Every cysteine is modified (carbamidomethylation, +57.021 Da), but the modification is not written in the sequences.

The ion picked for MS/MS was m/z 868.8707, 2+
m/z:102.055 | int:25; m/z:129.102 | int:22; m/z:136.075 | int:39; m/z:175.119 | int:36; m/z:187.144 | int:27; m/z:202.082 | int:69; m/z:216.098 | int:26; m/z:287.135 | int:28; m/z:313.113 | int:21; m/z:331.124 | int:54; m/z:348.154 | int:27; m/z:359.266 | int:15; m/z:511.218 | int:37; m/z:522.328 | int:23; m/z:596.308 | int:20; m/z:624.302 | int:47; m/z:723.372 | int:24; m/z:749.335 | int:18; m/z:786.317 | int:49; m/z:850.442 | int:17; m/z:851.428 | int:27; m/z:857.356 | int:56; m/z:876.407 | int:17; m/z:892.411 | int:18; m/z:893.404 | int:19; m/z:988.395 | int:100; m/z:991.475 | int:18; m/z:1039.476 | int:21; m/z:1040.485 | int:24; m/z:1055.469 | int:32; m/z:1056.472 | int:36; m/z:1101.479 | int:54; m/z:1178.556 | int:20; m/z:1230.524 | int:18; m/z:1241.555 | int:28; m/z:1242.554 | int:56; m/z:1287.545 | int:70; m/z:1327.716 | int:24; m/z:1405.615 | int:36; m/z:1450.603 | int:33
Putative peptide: SAGAYGEIMASSYNCR
Estimated confidence: 99%
Error: -1.5 ppm; Share of listed intensity explained: 40%; Bonds covered: 9 of 15; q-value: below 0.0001; Species: Bacteroides intestinalis; Order not shown by the fragments: S1-G3, S11-C15
Ion assignments: 988.395 (y8) | 1287.545 (y11) | 857.356 (y7) | 1101.479 (y9) | 786.317 (y6) | 136.075 (immonium Y) | 175.119 (y1) | 1450.603 (y12) | 287.135 (b4) | 216.098 (b3) | 102.055 (immonium E) | 1230.524 (y10)

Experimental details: For digestion, trypsin was used. Instrument: Orbitrap Exploris 480 (fragmentation by HCD).